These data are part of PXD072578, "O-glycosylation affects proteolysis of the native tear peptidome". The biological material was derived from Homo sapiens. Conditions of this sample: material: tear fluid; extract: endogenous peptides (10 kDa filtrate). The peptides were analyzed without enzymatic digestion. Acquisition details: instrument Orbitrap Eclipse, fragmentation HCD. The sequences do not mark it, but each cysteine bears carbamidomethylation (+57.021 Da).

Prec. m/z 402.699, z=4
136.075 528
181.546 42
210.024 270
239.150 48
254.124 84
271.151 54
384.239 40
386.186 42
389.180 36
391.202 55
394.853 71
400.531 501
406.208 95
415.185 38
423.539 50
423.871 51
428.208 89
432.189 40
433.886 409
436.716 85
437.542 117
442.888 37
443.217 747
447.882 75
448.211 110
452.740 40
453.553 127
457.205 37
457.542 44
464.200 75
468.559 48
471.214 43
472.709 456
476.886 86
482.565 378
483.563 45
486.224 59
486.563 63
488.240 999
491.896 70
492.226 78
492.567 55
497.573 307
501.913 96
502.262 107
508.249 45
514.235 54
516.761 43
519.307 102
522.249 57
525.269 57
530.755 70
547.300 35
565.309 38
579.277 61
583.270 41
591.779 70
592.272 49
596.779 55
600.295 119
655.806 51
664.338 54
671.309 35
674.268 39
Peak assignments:
immonium Y	136.075
b_2-NH3	254.124
b_2	271.151
b_9+++	400.531
b_10+++	443.217
b_7-NH3++	464.200
b_7++	472.709
b_11+++	497.573
internal QNRD	514.235
y_8-NH3++	516.761
b_8++	522.249
y_4-H2O	547.300
y_4	565.309
b_9-NH3++	591.779
b_9++	600.295
b_10-NH3++	655.806
Assignment: NRCQNRDVRQYV
Certainty: 0.99
Modified residues: only the fixed ones
Intensity explained: 40%
Cleavages seen: 6 of 11
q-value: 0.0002
Measured neutral mass: 1606.767 Da